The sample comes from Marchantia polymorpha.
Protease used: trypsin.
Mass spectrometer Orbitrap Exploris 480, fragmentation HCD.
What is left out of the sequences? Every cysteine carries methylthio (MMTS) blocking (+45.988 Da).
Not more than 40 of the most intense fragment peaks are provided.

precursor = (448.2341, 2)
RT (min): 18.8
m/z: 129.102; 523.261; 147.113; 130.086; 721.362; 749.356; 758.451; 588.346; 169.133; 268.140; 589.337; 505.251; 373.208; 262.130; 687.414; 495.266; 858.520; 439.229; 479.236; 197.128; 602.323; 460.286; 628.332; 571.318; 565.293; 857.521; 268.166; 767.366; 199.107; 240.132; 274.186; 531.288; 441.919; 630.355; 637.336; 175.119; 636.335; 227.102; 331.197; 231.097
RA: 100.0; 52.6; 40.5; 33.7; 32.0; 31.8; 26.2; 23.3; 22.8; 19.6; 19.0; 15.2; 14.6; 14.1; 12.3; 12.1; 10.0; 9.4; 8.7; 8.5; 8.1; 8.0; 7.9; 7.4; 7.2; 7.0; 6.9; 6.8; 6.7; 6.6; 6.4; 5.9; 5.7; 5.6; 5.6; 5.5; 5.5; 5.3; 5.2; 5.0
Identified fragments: 147.113: y1, 373.208: y3, 628.332: y6, 268.140: b2, 523.261: b5, 749.356: b7, 129.102: y1-H2O, 130.086: y1-NH3, 505.251: b5-H2O, 495.266: a5, 721.362: a7, 439.229: p-H2O^2
First choice: [Gln->pyro-Glu]-QRPGTPEK
Probability: 98%
Could also be: none close
Chemical formula: C38H62N12O13 | Theoretical neutral mass: 894.4559 Da | Precursor error: -2.5 ppm | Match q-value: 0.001 | Measured neutral mass: 894.454 Da | Order not fixed by the main ion series: Q1-R2, P3-T5, P6-E7
Probable second peptide in the scan: EEKPVAVTRPSK/3 at m/z 447.59, with 331.197: y3, 588.346: y5, 687.414: y6, 758.451: y7, 857.521: y8